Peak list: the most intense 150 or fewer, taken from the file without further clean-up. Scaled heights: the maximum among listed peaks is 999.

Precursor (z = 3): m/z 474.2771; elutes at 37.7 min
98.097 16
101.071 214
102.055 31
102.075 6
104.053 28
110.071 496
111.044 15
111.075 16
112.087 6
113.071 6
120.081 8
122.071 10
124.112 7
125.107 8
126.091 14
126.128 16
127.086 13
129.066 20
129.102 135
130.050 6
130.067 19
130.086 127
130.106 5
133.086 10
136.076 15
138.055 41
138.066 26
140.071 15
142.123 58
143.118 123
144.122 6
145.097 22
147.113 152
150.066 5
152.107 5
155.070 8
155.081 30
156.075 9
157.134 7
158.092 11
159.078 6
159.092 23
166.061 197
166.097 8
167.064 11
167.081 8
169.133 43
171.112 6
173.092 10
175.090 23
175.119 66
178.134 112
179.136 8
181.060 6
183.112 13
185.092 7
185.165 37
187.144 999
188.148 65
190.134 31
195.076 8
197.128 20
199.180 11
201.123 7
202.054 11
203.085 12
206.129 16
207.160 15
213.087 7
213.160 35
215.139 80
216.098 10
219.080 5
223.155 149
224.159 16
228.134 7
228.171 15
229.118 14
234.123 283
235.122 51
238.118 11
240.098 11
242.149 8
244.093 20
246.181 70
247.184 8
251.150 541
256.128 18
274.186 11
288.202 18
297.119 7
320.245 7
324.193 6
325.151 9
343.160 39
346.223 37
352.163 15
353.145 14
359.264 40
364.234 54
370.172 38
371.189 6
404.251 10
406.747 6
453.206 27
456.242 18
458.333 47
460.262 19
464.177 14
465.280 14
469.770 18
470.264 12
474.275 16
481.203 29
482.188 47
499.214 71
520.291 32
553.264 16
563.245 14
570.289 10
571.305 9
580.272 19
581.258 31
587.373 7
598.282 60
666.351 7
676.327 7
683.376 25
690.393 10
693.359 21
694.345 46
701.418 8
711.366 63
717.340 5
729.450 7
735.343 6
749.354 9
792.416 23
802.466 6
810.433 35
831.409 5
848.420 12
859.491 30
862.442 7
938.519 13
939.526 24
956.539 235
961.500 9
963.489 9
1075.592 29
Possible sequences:
- TLLHPGTNEVLVK, probability 0.99
Modifications: none | Chemical formula: C64H109N17O19 | Monoisotopic mass: 1419.8086 Da | Precursor mass error: +0.6 ppm | Intensity explained: 61% | Bonds covered: 10 of 12 | Species: Priestia megaterium
Identified fragments:
147.11  y1
246.18  y2
359.26  y3
458.33  y4
587.37  y5
701.42  y6
802.47  y7
859.49  y8
956.54  y9
215.14  b2
465.28  b4
963.49  b9
129.10  y1-H2O
130.09  y1-NH3
228.17  y2-H2O
469.77  y9-H2O²⁺
470.26  y9-NH3²⁺
1075.59  y10-H2O
197.13  b2-H2O
187.14  a2
474.28  precursor³⁺
127.09  int PG-CO
155.08  int PG
159.08  int GT
185.17  int VL-CO
201.12  int EV-CO
213.16  int VL
216.10  int TN
223.16  int LH-CO
229.12  int EV
238.12  int PGT-H2O
244.09  int NE
251.15  int LH
256.13  int PGT
325.15  int NEV-H2O
343.16  int NEV
364.23  int LLH
370.17  int PGTN
456.24  int NEVL
499.21  int PGTNE
598.28  int PGTNEV
102.06  imm(E)
110.07  imm(H)
111.08  imm(H) iso1
188.15  a2 iso1
224.16  int LH-CO iso1
247.18  y2 iso1

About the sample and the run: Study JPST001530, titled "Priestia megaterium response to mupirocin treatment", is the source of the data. The sample was taken from Priestia megaterium NBRC 15308 = ATCC 14581. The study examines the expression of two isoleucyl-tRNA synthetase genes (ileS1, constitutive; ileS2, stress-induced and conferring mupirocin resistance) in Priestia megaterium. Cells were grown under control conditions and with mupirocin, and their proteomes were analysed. Recorded for this sample: strain: NBRC 15308 (ATCC 14581). Proteins were subjected to digestion with trypsin. The mass spectrometer used for acquisition was Q Exactive.